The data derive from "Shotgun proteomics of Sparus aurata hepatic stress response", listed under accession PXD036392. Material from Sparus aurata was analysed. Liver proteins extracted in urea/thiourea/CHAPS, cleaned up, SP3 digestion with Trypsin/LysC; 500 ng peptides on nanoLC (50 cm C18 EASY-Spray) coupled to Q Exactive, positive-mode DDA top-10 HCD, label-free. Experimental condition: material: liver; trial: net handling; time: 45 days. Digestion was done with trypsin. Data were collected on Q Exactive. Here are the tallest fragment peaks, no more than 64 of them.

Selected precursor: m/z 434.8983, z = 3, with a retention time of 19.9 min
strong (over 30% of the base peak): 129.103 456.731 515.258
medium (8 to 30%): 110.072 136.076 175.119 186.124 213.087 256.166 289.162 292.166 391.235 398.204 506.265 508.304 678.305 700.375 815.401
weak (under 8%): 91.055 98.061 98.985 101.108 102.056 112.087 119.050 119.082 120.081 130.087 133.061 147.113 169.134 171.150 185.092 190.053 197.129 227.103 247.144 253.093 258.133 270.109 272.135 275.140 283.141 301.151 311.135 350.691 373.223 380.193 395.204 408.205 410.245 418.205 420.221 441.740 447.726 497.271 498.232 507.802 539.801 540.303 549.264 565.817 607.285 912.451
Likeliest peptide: YKVPDGKPENR
Assignment confidence: very high
Modified residues: none
Chemical formula: C57H91N17O18
Calculated monoisotopic mass: 1301.6728 Da
Precursor mass error: +0.2 ppm
Share of listed intensity explained: 56%
Protein: inorganic diphosphatase (PPA1, A0A671XX14)
Protein positions: 194-204
Measured neutral mass: 1301.673 Da
Assignments:
immonium K: 101.108
immonium E: 102.056
immonium R-NH3: 112.087
immonium Y: 136.076
VP-CO internal: 169.134
y1: 175.119
PD-CO internal: 185.092
GK internal: 186.124
VP internal: 197.129
PD internal: 213.087
PE internal: 227.103
y4 2+: 258.133
PDG internal: 270.109
y2-NH3: 272.135
b2-NH3: 275.140
y2: 289.162
b2: 292.166
DGK internal: 301.151
y6 2+: 350.691
b3-H2O: 373.223
b3: 391.235
PDGK internal: 398.204
y7 2+: 408.205
y3: 418.205
y8-H2O 2+: 447.726
y8 2+: 456.731
y4-NH3: 498.232
y9 2+: 506.265
y4: 515.258
y6: 700.375
y7: 815.401
y8: 912.451